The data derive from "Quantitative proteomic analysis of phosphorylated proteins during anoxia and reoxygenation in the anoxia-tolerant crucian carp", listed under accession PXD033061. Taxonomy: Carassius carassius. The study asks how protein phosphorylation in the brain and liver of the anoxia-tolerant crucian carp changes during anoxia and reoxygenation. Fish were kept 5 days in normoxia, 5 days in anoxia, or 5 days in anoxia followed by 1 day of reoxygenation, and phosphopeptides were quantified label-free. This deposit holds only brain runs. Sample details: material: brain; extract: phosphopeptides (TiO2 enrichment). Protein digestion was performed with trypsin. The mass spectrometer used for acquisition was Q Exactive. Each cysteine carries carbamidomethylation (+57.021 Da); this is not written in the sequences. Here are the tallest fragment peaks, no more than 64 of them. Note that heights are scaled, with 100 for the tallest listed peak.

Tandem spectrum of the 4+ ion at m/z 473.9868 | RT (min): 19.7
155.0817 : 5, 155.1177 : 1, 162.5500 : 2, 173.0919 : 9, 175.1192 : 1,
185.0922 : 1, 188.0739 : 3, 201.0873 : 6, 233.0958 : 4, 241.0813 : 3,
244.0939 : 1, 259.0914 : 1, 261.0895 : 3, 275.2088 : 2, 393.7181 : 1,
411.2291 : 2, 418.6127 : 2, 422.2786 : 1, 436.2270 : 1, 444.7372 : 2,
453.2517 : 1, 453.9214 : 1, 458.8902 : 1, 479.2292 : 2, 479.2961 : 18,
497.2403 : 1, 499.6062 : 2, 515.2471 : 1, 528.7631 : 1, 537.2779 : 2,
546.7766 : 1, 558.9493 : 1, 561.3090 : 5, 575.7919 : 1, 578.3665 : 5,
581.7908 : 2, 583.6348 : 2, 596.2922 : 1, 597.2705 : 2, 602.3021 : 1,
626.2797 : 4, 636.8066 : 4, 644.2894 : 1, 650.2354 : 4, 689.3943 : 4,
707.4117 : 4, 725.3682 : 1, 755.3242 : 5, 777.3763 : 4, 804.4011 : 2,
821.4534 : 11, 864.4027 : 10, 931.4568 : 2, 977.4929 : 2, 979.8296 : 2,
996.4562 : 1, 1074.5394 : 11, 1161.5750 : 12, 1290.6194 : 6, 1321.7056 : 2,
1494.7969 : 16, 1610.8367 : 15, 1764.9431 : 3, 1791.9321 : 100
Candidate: AEEEKQEEVNEVGFKK - firm, 99%
PTMs: none | Chemical formula: C81H129N21O31 | Monoisotopic mass: 1891.9163 Da | Mass error: +0.9 ppm | Intensity explained: 23% | Cleavages seen: 8 of 15 | Order taken from the database: A1-E2, E3-K5, Q6-V9
Assignments:
173.0919	a2
201.0873	b2
275.2088	y2
411.2291	y7++
422.2786	y3
436.2270	y11+++
479.2961	y4
515.2471	int. EEKQ
578.3665	y5
689.3943	y6-H2O
707.4117	y6
821.4534	y7
1161.5750	y10-NH3